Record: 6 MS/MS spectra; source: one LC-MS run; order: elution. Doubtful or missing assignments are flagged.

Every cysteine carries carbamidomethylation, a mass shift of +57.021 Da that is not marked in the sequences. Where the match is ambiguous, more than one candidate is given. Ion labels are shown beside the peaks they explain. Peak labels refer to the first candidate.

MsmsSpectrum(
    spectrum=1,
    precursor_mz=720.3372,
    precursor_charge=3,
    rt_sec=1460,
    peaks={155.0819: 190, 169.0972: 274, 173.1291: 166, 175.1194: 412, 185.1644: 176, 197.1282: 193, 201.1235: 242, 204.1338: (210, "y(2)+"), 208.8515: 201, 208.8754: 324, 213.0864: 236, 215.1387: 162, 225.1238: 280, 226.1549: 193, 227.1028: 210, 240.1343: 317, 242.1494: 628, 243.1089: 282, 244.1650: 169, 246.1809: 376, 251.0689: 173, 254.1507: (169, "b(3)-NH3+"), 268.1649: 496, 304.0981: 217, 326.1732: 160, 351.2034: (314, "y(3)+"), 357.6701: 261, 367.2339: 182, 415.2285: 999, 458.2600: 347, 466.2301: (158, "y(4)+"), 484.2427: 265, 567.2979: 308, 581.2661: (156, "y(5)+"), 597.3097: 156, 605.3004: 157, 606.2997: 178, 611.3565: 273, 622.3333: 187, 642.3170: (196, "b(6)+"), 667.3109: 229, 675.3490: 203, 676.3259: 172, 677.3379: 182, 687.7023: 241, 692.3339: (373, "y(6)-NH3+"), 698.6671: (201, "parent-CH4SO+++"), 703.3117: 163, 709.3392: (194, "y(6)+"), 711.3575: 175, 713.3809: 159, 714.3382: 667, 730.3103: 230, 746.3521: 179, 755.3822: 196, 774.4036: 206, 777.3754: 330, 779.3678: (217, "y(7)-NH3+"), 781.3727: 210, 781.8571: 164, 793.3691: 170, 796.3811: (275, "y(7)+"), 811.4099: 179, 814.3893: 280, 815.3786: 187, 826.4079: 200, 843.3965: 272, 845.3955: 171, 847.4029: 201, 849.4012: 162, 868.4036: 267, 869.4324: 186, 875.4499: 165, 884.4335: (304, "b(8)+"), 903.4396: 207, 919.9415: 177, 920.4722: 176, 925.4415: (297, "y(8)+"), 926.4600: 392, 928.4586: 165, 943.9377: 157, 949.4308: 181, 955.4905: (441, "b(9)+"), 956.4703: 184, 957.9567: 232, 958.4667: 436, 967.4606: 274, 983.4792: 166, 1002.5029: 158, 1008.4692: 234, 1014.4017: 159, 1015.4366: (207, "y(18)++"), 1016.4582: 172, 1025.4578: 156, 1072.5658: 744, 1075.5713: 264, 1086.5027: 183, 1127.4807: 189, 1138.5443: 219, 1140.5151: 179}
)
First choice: KAAQNELEAMM(+15.99)ESKDDFGK as its M+1 isotope [45%] / KAAQNELEAM(+15.99)MESKDDFGK as its M+1 isotope [25%]
These differ only in where the modification sits.

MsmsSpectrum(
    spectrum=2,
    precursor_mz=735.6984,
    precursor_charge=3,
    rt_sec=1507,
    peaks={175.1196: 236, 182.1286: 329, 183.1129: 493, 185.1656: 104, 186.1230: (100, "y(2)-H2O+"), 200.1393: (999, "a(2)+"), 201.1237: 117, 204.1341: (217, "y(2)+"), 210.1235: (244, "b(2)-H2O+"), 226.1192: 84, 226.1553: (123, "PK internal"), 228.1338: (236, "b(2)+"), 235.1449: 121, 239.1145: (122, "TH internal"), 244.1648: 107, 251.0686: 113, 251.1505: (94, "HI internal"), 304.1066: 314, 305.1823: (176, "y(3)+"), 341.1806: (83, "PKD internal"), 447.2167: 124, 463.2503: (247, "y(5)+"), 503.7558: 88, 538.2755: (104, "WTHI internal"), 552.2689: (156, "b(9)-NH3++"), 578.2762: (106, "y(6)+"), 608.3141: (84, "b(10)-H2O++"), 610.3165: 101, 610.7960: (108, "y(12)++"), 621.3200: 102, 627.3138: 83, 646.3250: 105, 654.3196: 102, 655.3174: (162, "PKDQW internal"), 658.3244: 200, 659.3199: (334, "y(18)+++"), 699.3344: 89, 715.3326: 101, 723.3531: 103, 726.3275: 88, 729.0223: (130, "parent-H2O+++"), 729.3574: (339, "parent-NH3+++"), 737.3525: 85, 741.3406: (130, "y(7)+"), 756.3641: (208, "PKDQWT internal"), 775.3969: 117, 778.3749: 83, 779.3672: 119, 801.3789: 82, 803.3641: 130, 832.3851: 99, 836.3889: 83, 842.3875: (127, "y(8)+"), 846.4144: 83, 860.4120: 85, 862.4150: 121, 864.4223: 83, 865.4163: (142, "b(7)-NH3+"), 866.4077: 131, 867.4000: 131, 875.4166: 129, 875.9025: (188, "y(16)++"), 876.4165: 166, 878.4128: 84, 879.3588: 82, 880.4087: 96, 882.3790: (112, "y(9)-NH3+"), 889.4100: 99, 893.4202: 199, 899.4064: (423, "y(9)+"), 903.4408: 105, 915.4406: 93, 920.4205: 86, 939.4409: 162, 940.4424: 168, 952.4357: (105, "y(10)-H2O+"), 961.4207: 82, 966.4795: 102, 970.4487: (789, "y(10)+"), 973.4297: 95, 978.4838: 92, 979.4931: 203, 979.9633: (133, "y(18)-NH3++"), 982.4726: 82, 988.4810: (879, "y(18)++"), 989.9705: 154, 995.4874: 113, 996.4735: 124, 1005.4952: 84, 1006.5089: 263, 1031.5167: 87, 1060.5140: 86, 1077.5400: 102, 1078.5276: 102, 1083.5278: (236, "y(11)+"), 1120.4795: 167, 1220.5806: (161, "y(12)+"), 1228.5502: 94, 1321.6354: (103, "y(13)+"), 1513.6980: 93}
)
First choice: QVPKDQWTHIAGTYDSATGK as its M+2 isotope [99%]

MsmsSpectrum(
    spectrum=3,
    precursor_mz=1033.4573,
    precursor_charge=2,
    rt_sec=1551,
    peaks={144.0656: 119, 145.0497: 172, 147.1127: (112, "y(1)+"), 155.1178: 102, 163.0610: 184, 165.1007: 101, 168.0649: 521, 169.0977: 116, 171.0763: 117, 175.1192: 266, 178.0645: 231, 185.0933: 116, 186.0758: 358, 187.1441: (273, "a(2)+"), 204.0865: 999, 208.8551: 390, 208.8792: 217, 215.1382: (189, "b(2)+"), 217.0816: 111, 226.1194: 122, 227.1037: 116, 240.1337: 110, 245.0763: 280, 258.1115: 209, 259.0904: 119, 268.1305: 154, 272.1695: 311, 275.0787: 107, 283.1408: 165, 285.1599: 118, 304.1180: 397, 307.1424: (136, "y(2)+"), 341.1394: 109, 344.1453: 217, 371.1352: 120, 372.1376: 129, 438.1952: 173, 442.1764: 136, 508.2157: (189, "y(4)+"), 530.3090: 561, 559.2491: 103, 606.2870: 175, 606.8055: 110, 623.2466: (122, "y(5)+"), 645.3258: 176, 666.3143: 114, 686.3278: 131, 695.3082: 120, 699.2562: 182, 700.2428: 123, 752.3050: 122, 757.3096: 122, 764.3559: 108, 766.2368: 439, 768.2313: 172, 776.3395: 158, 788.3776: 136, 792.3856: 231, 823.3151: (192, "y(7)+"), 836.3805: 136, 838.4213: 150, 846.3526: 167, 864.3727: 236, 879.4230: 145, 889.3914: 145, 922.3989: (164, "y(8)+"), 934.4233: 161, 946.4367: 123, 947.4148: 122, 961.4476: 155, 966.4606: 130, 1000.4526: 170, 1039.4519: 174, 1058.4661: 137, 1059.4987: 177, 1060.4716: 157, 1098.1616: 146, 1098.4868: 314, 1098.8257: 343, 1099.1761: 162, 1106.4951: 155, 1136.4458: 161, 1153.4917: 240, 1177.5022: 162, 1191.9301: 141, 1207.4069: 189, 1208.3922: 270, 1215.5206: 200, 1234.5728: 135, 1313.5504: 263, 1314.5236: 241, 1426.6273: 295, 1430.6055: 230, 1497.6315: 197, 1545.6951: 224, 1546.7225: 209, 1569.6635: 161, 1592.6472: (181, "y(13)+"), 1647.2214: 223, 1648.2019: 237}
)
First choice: TLGEAYNTYEVAEDSNCK as its M+2 isotope [70%]

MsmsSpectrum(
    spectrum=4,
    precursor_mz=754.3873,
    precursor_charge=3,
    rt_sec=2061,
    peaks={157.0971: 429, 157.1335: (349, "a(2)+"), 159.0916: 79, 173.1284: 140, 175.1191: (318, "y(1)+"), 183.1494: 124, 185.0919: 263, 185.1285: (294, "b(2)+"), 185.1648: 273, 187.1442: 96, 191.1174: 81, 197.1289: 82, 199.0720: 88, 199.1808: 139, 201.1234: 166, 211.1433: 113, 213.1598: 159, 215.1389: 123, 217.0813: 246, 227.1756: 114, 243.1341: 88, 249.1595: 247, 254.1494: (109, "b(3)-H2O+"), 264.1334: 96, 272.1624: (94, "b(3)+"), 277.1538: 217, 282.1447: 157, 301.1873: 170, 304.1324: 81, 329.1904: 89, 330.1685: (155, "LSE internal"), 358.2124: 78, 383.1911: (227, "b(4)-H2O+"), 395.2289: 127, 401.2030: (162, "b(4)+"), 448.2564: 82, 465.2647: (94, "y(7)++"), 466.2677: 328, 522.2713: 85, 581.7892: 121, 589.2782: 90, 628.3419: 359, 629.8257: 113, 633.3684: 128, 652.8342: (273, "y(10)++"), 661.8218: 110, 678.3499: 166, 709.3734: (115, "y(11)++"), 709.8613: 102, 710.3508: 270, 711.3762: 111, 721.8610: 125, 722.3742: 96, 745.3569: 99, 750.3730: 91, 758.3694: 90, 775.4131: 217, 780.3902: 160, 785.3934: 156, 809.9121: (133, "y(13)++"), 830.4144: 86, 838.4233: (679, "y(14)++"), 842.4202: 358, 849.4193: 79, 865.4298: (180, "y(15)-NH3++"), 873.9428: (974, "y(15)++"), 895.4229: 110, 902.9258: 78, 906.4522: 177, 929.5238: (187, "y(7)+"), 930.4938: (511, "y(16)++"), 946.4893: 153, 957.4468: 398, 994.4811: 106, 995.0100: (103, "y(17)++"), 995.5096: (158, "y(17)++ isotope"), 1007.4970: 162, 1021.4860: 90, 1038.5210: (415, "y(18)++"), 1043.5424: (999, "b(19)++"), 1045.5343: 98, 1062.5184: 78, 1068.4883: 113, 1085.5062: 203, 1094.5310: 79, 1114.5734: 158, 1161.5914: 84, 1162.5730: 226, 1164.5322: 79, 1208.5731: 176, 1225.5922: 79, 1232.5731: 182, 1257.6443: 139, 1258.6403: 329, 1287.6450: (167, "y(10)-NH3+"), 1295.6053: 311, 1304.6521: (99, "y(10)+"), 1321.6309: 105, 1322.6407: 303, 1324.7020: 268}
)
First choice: ALSEIAGNSLPYDNLEEIRR as its M+1 isotope [99%]

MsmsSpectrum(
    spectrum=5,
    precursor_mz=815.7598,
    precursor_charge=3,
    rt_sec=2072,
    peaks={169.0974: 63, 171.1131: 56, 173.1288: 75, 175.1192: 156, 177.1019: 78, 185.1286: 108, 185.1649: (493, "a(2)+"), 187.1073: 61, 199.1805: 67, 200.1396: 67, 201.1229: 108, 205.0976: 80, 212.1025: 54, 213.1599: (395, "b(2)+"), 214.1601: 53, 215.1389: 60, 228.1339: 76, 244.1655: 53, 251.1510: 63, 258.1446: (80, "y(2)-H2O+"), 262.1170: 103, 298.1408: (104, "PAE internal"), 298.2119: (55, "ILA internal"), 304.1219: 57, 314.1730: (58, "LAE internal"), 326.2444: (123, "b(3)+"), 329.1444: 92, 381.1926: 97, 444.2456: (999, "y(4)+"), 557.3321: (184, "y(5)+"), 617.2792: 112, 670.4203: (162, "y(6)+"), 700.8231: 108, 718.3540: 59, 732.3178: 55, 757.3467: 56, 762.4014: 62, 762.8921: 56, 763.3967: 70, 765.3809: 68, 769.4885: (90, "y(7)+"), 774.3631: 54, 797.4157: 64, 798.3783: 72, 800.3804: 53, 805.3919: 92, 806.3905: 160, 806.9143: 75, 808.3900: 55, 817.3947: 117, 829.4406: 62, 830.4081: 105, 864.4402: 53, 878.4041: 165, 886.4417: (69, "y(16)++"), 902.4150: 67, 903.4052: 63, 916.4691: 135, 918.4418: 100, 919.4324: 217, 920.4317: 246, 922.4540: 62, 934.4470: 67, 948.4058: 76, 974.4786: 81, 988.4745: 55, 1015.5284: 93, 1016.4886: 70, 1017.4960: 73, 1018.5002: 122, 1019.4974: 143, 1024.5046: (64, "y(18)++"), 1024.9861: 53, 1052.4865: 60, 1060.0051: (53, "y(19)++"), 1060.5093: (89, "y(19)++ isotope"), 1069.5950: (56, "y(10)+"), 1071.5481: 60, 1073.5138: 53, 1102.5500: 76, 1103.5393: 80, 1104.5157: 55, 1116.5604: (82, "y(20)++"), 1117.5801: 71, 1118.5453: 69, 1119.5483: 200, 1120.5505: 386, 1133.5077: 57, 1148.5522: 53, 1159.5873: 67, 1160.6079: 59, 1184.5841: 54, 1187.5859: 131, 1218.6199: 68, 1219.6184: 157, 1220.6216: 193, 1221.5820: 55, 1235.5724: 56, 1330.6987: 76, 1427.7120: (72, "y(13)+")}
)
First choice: VILAEFDTKNEDGNEVIIPAEK as its M+1 isotope [90%]

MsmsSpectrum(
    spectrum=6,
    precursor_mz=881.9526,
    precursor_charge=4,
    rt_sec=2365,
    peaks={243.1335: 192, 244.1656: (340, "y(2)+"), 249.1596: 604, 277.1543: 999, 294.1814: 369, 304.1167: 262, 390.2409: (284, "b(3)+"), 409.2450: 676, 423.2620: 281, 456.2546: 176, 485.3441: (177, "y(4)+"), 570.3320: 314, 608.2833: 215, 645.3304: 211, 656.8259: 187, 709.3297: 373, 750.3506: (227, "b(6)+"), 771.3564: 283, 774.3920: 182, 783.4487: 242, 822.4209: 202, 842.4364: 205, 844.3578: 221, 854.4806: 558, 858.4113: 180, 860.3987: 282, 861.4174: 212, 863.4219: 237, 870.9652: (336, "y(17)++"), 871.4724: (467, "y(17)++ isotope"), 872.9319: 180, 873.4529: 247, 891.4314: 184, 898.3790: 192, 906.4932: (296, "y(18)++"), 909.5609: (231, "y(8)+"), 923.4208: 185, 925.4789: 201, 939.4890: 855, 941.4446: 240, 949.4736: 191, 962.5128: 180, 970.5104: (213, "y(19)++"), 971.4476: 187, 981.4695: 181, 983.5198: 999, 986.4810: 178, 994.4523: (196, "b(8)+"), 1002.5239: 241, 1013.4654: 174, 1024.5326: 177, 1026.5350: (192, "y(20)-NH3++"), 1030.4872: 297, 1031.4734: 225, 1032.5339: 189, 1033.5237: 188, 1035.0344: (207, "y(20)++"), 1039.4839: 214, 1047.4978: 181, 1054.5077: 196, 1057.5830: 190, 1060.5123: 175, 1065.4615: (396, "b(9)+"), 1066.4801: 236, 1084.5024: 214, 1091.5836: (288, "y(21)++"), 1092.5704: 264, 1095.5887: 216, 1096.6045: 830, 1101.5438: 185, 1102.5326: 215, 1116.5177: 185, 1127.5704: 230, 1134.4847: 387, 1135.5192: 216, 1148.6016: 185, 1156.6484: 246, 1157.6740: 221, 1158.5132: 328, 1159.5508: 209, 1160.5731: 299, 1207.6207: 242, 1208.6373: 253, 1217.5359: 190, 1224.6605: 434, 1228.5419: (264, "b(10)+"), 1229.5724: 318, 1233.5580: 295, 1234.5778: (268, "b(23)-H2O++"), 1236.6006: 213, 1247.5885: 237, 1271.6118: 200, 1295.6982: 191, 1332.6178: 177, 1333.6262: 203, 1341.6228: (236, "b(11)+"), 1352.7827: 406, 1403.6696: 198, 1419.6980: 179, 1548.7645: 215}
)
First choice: LLYECAPM(+15.99)AYIIEQAGGMASDGKQPVLDIKPK as its M+2 isotope [85%] / LLYECAP(+15.99)MAYIIEQAGGMASDGKQPVLDIKPK as its M+2 isotope [5%]
These differ only in where the modification sits.

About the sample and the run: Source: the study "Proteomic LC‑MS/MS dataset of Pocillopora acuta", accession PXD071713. The sample material stems from Pocillopora acuta. Sample conditions: material: whole larvae (pool of 10); time: stage 4 settler. For digestion, trypsin was used. Recorded with HCD fragmentation (instrument: Q Exactive HF).